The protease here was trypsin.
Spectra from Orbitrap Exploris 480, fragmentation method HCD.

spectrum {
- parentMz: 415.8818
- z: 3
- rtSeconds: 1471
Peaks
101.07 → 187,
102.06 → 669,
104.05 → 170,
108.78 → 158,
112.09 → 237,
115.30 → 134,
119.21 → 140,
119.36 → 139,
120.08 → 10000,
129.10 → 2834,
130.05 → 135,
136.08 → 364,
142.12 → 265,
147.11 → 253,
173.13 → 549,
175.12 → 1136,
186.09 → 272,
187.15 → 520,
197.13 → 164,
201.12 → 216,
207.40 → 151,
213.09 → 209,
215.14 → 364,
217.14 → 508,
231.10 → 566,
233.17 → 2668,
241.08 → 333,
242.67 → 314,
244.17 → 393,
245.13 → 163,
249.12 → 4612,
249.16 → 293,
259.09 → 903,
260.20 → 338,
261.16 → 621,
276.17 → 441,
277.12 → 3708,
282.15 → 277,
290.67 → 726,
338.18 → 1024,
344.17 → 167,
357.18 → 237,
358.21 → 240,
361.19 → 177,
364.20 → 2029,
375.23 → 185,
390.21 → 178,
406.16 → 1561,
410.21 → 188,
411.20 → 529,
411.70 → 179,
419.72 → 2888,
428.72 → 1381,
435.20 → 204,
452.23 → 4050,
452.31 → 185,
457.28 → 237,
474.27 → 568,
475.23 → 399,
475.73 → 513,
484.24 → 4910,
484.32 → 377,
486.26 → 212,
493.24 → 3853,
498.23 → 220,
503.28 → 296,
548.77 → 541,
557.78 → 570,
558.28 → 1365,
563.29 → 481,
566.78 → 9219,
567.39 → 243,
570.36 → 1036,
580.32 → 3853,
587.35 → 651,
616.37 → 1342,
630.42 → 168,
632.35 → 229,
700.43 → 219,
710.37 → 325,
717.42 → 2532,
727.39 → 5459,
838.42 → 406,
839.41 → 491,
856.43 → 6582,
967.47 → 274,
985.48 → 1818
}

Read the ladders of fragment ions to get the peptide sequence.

The precursor at m/z 415.8818 with charge 3+ has a neutral mass of 1244.624 Da.

The y ladder begins at 19.018 (water plus a proton) and is read from the C-terminus:
y1 175.12: +156.10 = R
y2 338.18: +163.06 = Y
y3 452.23: +114.05 = N
y4 580.32: +128.09 = K
y5 727.39: +147.07 = F
y6 856.43: +129.04 = E
y7 985.48: +129.05 = E
Intact peptide (MH+) less the final y ion: 260.15 = maybe F + L/I; order not shown

Combined: <260.15>EEFKNYR. These steps give only the mass of each gap.

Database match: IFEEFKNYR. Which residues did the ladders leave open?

- IF: calculated 260.152, observed 260.15
Total: 1244.619 Da calculated, 1244.624 Da from the precursor.

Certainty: firm
Fragment matches:
| m/z | ion |
|---|---|
| 175.12 | y1 |
| 338.18 | y2 |
| 452.23 | y3 |
| 580.32 | y4 |
| 290.67 | y4^2 |
| 727.39 | y5 |
| 364.20 | y5^2 |
| 856.43 | y6 |
| 428.72 | y6^2 |
| 985.48 | y7 |
| 493.24 | y7^2 |
| 566.78 | y8^2 |
| 261.16 | b2 |
| 435.20 | y3-NH3 |
| 563.29 | y4-NH3 |
| 282.15 | y4-NH3^2 |
| 710.37 | y5-NH3 |
| 838.42 | y6-H2O |
| 839.41 | y6-NH3 |
| 419.72 | y6-H2O^2 |
| 967.47 | y7-H2O |
| 484.24 | y7-H2O^2 |
| 557.78 | y8-H2O^2 |
| 233.17 | a2 |
| 410.21 | prec-NH3^3 |
| 231.10 | int. EE-CO |
| 241.08 | int. EE-H2O |
| 249.12 | int. FE-CO |
| 259.09 | int. EE |
| 276.17 | int. FK |
| 277.12 | int. FE |
| 390.21 | int. FKN |
| 406.16 | int. FEE |
| 102.06 | E immonium |
| 112.09 | R-NH3 immonium |
| 120.08 | F immonium |
| 136.08 | Y immonium |